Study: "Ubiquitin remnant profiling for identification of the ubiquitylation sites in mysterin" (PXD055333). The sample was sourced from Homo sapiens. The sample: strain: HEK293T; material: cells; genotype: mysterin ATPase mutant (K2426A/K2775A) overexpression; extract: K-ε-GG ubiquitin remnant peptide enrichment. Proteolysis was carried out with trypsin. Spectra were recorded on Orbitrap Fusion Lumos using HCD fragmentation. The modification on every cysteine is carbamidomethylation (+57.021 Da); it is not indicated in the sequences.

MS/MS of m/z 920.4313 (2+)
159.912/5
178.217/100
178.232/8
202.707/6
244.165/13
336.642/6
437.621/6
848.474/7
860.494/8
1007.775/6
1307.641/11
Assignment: AATCEGSESSGFGK[+114.0429]LPK, 60% / another sequence or form, 40%
Measured neutral mass: 1838.848 Da
Peak labels: y2 (244.17); y12 (1307.64); y7 (860.49)